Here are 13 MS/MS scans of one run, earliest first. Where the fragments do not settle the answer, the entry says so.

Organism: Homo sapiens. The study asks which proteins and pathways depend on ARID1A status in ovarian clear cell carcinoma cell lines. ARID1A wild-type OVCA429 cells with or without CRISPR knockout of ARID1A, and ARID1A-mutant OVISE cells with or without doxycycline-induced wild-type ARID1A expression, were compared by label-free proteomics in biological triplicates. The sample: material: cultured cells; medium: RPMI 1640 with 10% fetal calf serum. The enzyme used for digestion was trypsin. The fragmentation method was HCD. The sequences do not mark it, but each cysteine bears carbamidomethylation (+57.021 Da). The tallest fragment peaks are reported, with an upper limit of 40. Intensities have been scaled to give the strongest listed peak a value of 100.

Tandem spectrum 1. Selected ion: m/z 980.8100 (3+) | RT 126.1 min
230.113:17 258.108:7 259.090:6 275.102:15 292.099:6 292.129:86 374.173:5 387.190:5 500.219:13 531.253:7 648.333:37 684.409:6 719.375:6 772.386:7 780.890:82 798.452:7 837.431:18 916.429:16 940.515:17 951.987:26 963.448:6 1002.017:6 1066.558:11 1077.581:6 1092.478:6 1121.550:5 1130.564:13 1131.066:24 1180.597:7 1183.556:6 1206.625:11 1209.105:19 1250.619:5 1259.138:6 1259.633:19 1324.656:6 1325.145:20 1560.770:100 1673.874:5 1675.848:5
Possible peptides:
#1 YQMTGVEEVTQ(+0.98)IPQEEHAANGPELLR 65%
#2 YQMTGVEEVTQIPQEEHAANGPELLR as its M+1 isotope 30%
Peak labels for the leading candidate:
QE-28 internal	230.113
QE internal	258.108
b2-17	275.102
b2	292.129
TGVE internal	387.190
y6	684.409
y14-17^2	772.386
y14^2	780.890
y7	798.452
y15^2	837.431
y9	940.515
y18^2	1002.017
y10	1077.581
y20^2	1131.066
y21^2	1180.597
y11	1206.625
y22^2	1209.105
y23-18^2	1250.619
y23^2	1259.633
y24^2	1325.145
y14	1560.770
y15	1673.874

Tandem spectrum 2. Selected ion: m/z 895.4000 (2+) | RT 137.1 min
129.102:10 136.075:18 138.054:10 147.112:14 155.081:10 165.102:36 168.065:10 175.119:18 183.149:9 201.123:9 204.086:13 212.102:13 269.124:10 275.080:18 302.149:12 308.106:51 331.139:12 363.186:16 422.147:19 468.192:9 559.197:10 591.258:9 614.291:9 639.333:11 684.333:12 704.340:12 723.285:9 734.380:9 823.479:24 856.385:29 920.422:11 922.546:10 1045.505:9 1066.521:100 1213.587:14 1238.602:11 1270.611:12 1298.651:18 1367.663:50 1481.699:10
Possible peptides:
#1 FCNPGFPIGCYITDK as its M+1 isotope 85%
Modifications: only the fixed ones | Theoretical neutral mass: 1787.8011 Da | Intensity explained: 67%
Peak labels:
y1-18	129.102
imm Y	136.075
y1	147.112
PG internal	155.081
NP internal	212.102
NPG internal	269.124
CN internal	275.080
PGF internal	302.149
b2	308.106
y3	363.186
b3	422.147
b5-17	559.197
PIGCY internal	591.258
y5	639.333
y12^2	684.333
PIGCYI internal	704.340
b6	723.285
y7	856.385
y9	1066.521
y10	1213.587
y11	1270.611
y12	1367.663
y13	1481.699

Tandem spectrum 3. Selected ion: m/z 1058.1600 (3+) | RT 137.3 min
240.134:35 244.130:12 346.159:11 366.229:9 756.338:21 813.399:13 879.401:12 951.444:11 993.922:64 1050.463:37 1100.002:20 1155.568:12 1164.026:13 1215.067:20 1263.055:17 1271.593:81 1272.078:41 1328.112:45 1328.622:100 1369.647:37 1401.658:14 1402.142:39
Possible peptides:
#1 GTVLM(+15.99)LNTQVLGSSEDNFEDSSQFRPER 90%
Modifications: oxidation on M5 | Theoretical neutral mass: 3171.4779 Da | Intensity explained: 53%
Peak labels:
b3-18	240.134
y12^2	756.338
y17^2	993.922
y18^2	1050.463
y19^2	1100.002
y20^2	1164.026
y22-17^2	1263.055
y23^2	1328.112
y23^2 isotope	1328.622

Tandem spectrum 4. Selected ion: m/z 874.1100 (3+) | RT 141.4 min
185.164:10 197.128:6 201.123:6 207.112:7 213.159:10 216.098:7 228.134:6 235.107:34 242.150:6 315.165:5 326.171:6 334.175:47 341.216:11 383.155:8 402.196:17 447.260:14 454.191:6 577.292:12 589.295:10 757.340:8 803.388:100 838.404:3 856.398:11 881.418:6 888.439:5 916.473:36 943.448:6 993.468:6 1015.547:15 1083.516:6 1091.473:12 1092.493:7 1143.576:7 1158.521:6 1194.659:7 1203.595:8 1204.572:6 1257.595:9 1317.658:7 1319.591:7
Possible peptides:
#1 SFVLPVESTQDVSSQVIPESSEVR as its M+1 isotope 90%
Modifications: none | Theoretical neutral mass: 2618.3075 Da | Intensity explained: 72%
Peak labels:
VL-28 internal	185.164
PV internal	197.128
a2	207.112
VL internal	213.159
SQ internal	216.098
QV internal	228.134
b2	235.107
SQV internal	315.165
PVE internal	326.171
b3	334.175
QVI internal	341.216
y7^2	402.196
b4	447.260
y5	577.292
y7	803.388
y8	916.473
y9	1015.547
y21^2	1143.576
b11	1203.595
y12	1317.658

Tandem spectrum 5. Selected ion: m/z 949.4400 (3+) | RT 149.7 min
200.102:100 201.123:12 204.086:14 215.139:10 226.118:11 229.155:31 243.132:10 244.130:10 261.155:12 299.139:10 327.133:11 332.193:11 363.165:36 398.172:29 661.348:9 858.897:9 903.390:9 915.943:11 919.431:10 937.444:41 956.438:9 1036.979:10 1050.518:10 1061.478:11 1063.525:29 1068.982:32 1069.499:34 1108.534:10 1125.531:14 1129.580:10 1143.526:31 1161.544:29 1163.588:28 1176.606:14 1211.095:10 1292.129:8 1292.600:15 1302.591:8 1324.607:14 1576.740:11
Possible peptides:
#1 AQYYAICFLNQM(+15.99)ALSHEESELANK 90%
Modifications: oxidation on M12 | Theoretical neutral mass: 2845.3051 Da | Intensity explained: 43%
Peak labels:
b2	200.102
y2-17	244.130
y2	261.155
y3	332.193
b3	363.165
YYA internal	398.172
y6	661.348
y15^2	858.897
y8	919.431
y18-64^2	1036.979
y18^2	1068.982
y19^2	1125.531
y10	1143.526

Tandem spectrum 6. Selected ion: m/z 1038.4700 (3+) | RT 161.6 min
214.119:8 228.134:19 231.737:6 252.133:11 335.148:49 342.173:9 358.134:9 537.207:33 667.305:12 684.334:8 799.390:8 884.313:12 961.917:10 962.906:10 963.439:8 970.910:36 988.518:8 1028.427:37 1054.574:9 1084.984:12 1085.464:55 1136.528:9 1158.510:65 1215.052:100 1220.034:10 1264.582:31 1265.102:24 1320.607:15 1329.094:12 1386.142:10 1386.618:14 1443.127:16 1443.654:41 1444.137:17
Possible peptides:
#1 NLNDQ(+0.98)VLFIDQGNRPLFEDMTDSDCR 80%
#2 NLNDQVLFIDQGNRPLFEDMTDSDCR as its M+1 isotope 10%
The 1 Da shift has two readings: isotope or deamidation.
Peak labels for the leading candidate:
b2	228.134
y2	335.148
b3	342.173
y4	537.207
b6-18	667.305
y7	884.313
y16-18^2	961.917
y16^2	970.910
y17^2	1028.427
y18^2	1084.984
y19^2	1158.510
y20^2	1215.052
y21^2	1264.582
y22-17^2	1320.607
y22^2	1329.094
y23^2	1386.618
y24^2	1443.654

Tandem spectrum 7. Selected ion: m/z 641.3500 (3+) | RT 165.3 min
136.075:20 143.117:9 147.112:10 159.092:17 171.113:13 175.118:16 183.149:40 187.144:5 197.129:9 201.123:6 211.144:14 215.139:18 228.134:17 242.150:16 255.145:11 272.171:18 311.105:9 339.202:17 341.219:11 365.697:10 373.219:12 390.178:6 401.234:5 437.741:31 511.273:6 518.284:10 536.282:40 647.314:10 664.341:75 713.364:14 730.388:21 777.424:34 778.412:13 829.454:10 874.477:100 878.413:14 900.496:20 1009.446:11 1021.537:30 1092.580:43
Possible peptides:
#1 LGAVFNQVAFPLQYTPR as its M+1 isotope 90%
Modifications: none | Theoretical neutral mass: 1920.0258 Da | Intensity explained: 83%
Peak labels:
imm Y	136.075
a2	143.117
b2	171.113
y1	175.118
PL-28 internal	183.149
PL internal	211.144
QV internal	228.134
b3	242.150
y2-17	255.145
y2	272.171
PLQ internal	339.202
b4	341.219
y3	373.219
FNQ internal	390.178
y7^2	437.741
y8^2	511.273
y4	536.282
y5-17	647.314
y5	664.341
b7-17	713.364
b7	730.388
y6	777.424
b8	829.454
y7	874.477
b9	900.496
y8	1021.537
y9	1092.580

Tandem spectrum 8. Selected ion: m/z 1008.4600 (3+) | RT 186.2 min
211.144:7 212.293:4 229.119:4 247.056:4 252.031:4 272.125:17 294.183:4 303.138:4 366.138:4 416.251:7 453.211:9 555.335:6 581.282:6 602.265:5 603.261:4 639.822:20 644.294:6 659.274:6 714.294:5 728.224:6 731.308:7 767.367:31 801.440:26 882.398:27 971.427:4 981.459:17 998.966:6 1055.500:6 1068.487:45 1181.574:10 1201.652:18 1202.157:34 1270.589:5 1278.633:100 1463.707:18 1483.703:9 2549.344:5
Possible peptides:
#1 EAQAAMEGLN(+0.98)GQDLMGQPISVDWCFVR 75%
#2 EAQAAMEGLNGQ(+0.98)DLMGQPISVDWCFVR 10%
The site of the modification is ambiguous.
Peak labels for the leading candidate:
PI internal	211.144
LN(+0.98) internal	229.119
b5-18	453.211
y4	581.282
b6	602.265
y10^2	639.822
b7	731.308
y5	767.367
y6	882.398
y7	981.459
y8	1068.487
y9	1181.574
y10	1278.633
y12	1463.707

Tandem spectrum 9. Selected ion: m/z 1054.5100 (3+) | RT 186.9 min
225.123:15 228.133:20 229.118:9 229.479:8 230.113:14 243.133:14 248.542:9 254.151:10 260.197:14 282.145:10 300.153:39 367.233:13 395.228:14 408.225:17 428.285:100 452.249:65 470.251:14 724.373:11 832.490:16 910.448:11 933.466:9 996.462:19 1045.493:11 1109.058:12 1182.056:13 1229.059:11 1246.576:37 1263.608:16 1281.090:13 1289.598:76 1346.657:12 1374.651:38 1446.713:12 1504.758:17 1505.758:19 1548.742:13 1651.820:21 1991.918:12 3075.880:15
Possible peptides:
#1 ELGLGLSEEQISEEEAHNFTDGFSLPALK as its M+1 isotope 75%
#2 ELGLGLSEEQ(+0.98)ISEEEAHNFTDGFSLPALK 15%
The 1 Da shift has two readings: isotope or deamidation.
Peak labels for the leading candidate:
b2-18	225.123
GLG internal	228.133
b2	243.133
y2	260.197
b3-18	282.145
b3	300.153
b4-18	395.228
y4	428.285
b5-18	452.249
y8	832.490
b9-18	910.448
y18^2	996.462
y23-17^2	1281.090
y23^2	1289.598
y25^2	1374.651
y13	1446.713
y18	1991.918

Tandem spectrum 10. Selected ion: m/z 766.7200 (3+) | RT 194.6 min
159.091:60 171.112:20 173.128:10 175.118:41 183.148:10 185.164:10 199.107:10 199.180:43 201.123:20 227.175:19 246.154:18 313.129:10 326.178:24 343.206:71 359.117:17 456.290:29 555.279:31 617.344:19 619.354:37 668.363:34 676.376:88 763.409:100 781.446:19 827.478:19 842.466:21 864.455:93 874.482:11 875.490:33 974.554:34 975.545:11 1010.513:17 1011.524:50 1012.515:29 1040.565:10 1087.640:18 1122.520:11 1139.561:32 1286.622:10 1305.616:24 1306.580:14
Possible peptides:
#1 PTINELLNDEFFTSGYIPAR as its M+1 isotope 90%
Modifications: none | Theoretical neutral mass: 2296.1376 Da | Intensity explained: 69%
Peak labels:
a2	171.112
y1	175.118
b2	199.107
LL-28 internal	199.180
LL internal	227.175
y2	246.154
y3-17	326.178
y3	343.206
NDE internal	359.117
y4	456.290
b5	555.279
y5	619.354
b6	668.363
y6	676.376
y7	763.409
b7	781.446
y8	864.455
b9	1010.513
y9	1011.524
b10-17	1122.520
b10	1139.561
b11	1286.622

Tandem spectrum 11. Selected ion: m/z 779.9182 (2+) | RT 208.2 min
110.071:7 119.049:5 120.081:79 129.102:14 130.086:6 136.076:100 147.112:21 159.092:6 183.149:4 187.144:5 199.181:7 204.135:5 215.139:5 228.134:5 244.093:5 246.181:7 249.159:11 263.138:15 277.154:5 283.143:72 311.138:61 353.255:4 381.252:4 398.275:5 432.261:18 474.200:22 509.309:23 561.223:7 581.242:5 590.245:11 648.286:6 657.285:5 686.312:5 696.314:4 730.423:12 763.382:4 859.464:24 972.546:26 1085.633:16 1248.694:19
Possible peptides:
#1 YFYLLENIAWVK 50%
#2 YFYLLENLAWVK 50%
Mass alone cannot separate the I and L versions.
Peak labels for the leading candidate:
imm F	120.081
y1-18	129.102
y1-17	130.086
imm Y	136.076
y1	147.112
imm W	159.092
NI internal	228.134
EN internal	244.093
y2	246.181
YL-28 internal	249.159
YL internal	277.154
a2	283.143
b2	311.138
y3	432.261
b3	474.200
y6	730.423
y7	859.464
y8	972.546
y9	1085.633
y10	1248.694

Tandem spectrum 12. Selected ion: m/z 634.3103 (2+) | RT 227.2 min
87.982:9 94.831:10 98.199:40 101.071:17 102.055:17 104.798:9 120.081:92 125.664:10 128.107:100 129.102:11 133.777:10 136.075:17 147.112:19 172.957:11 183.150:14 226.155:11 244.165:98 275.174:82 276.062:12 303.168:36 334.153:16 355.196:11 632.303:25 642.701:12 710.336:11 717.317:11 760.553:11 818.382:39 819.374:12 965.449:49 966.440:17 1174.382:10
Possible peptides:
#1 (+42.01)-LFFWMQEPK 99%
Modifications: acetylation on the N-terminus | Theoretical neutral mass: 1266.6107 Da | Intensity explained: 73%
Peak labels:
imm Q	101.071
imm E	102.055
imm F	120.081
a1	128.107
y1-18	129.102
y1	147.112
y2-18	226.155
y2	244.165
a2	275.174
b2	303.168
FW internal	334.153
y3-18	355.196
y5	632.303
y6	818.382
y7	965.449

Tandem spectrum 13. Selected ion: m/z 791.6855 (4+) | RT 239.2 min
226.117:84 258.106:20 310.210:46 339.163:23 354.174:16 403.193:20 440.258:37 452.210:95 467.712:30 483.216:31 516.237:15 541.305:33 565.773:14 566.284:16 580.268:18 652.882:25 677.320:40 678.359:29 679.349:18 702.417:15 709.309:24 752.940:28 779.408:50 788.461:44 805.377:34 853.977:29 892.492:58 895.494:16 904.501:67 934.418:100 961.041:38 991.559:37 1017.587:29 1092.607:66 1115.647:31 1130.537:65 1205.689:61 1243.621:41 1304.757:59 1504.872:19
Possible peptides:
#1 PQPEPQQEPVLITMATVVLTVLTHTPAPR 99%
Modifications: none | Theoretical neutral mass: 3162.7111 Da | Intensity explained: 91%
Peak labels:
b2	226.117
QE internal	258.106
PVL internal	310.210
PQQ internal	354.174
y4	440.258
b4	452.210
EPQQ internal	483.216
y5	541.305
PEPQQ internal	580.268
y12^2	652.882
b6	677.320
y6	678.359
y13^2	702.417
PEPQQE internal	709.309
y14^2	752.940
y7	779.408
y15^2	788.461
b7	805.377
y16^2	853.977
y8	892.492
y17-18^2	895.494
y17^2	904.501
b8	934.418
y18^2	961.041
y9	991.559
y19^2	1017.587
y10	1092.607
y21^2	1115.647
b10	1130.537
y11	1205.689
b11	1243.621
y12	1304.757
y14	1504.872